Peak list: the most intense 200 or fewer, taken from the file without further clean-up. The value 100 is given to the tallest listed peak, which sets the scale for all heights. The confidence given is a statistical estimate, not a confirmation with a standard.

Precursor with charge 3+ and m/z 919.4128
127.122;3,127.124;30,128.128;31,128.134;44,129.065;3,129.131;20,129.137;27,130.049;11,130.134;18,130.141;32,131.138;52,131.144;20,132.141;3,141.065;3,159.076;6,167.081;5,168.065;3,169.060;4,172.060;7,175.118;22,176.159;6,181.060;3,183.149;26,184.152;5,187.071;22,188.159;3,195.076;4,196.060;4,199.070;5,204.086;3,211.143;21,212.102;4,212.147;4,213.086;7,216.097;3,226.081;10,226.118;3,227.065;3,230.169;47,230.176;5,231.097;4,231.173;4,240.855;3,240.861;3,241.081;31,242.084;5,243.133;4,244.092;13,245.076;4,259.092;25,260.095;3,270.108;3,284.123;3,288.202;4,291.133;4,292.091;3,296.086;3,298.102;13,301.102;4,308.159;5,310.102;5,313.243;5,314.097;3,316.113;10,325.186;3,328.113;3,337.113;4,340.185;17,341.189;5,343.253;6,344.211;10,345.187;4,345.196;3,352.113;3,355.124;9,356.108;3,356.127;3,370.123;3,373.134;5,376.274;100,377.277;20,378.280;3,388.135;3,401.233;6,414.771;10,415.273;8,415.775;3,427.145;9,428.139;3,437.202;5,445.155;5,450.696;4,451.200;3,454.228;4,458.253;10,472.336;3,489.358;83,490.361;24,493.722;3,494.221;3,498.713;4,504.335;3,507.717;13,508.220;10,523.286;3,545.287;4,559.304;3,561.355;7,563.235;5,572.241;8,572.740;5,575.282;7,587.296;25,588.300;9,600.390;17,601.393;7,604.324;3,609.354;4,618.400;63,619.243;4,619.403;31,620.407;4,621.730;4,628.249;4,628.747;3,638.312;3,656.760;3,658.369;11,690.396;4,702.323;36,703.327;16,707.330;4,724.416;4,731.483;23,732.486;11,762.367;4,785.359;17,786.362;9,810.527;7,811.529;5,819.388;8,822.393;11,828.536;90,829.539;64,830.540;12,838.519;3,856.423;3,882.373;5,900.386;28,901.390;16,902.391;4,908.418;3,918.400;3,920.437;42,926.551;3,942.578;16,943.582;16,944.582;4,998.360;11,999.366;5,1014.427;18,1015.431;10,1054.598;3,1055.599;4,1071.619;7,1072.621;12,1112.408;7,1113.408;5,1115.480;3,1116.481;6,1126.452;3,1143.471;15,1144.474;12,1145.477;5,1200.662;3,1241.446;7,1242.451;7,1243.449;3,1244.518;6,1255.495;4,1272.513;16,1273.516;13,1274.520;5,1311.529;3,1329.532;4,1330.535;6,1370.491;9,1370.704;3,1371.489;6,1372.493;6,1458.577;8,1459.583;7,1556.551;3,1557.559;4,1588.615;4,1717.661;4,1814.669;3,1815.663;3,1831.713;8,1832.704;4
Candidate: [TMT6plex]-NGGEDT[Phospho]DNEEGEEENPLEIK[TMT6plex]
Est. probability: 99%
Modified residues: a TMT 6/10/11-plex tag on the N-terminus, phosphorylation on T6 and a TMT 6/10/11-plex tag on K20; Intensity explained: 78%; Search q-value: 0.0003
Interpreted peaks:
127.12	tag reporter
127.12	tag reporter
128.13	tag reporter
128.13	tag reporter
129.13	tag reporter
129.14	tag reporter
130.13	tag reporter
130.14	tag reporter
131.14	tag reporter
131.14	tag reporter
132.14	tag reporter+i
159.08	int GE-28
169.06	int GE-18
183.15	int PL-28
184.15	int PL-28+i
187.07	int GE
211.14	int PL
212.10	int NP
212.15	int PL+i
216.10	int NE-28
226.08	int NE-18
227.07	int ED-18
230.17	tag ion
231.10	int EE-28
231.17	tag ion+i
241.08	int EE-18
242.08	int EE-18+i
243.13	int LE
244.09	int NE
245.08	int ED
259.09	int EE
260.10	int EE+i
298.10	int EEG-18
316.11	int EEG
325.19	int NPL
340.19	int PLE
341.19	int PLE+i
344.21	b1
355.12	int NEE-18
356.13	int NEE-18+i
370.12	int EEE-18
373.13	int NEE
376.27	y1
377.28	y1+i
378.28	y1+2i
388.14	int EEE
401.23	b2
414.77	y5(2+)
415.27	y5(2+)+i
415.78	y5(2+)+2i
445.16	int EEGE
454.23	int ENPL
458.25	b3
489.36	y2
490.36	y2+i
559.30	a4
587.30	b4
588.30	b4+i
600.39	y3-18
601.39	y3-18+i
618.40	y3
619.40	y3+i
620.41	y3+2i
702.32	b5
703.33	b5+i
731.48	y4
732.49	y4+i
785.36	b6-98
786.36	b6-98+i
810.53	y5-18
811.53	y5-18+i
828.54	y5
829.54	y5+i
830.54	y5+2i
900.39	b7-98
901.39	b7-98+i
902.39	b7-98+2i
942.58	y6
943.58	y6+i
944.58	y6+2i
998.36	b7
999.37	b7+i
1014.43	b8-98
1015.43	b8-98+i
1054.60	y7-17
1055.60	y7-17+i
1071.62	y7
1112.41	b8
1113.41	b8+i
1143.47	b9-98
1144.47	b9-98+i
1145.48	b9-98+2i
1200.66	y8
1241.45	b9
1242.45	b9+i
1243.45	b9+2i
1272.51	b10-98
1273.52	b10-98+i
1274.52	b10-98+2i
1329.53	b11-98
1330.54	b11-98+i
1370.49	b10
1371.49	b10+i
1372.49	b10+2i
1458.58	b12-98
1459.58	b12-98+i
1556.55	b12
1557.56	b12+i

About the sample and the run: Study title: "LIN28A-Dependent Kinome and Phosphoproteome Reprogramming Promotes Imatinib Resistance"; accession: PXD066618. Sample from Homo sapiens. Sample conditions: material: cells; medium: IMDM with GlutaMAX and 10% fetal bovine serum; extract: pSer/pThr phosphopeptides (Ti4+-IMAC). Digest: trypsin. Instrument = Q Exactive Plus; fragmentation = HCD.